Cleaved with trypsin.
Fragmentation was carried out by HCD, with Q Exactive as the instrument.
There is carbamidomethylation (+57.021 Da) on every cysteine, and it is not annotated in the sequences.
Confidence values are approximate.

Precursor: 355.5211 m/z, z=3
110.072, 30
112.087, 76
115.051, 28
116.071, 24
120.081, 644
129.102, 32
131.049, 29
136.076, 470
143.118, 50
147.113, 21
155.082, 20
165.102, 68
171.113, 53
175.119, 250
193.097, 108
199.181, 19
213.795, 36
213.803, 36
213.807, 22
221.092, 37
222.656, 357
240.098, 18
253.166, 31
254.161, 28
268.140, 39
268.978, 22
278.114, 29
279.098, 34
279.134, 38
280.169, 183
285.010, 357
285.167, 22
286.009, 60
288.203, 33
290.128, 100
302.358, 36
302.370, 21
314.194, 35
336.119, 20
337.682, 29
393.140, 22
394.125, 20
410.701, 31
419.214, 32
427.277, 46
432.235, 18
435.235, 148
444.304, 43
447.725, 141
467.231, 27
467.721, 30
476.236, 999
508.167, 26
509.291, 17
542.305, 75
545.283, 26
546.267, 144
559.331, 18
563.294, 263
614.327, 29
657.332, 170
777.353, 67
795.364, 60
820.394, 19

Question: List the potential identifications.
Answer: IGGYDDLRR
Conf.: 99%

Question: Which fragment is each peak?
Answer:
  175.12 y1
  444.30 y3
  222.66 y3++
  559.33 y4
  280.17 y4++
  337.68 y5++
  419.21 y6++
  447.73 y7++
  476.24 y8++
  171.11 b2
  314.19 y2-NH3
  427.28 y3-NH3
  542.31 y4-NH3
  657.33 y5-NH3
  820.39 y6-NH3
  410.70 y6-NH3++
  467.23 y8-H2O++
  467.72 y8-NH3++
  143.12 a2
  115.05 int. GG
  193.10 int. GY-CO
  221.09 int. GY
  278.11 int. GGY
  279.10 int. YD
  336.12 int. GYD
  393.14 int. GGYD
  394.13 int. YDD
  112.09 immonium R-NH3
  136.08 immonium Y

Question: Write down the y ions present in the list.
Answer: y1, y3, y4, y5, y6, y7 and y8.

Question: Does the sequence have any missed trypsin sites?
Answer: Cleavage was missed after R8, for a total of 1.

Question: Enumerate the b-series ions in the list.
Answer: b2.

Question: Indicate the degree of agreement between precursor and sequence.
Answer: The computed m/z is 355.5210; the error is therefore +0.4 ppm.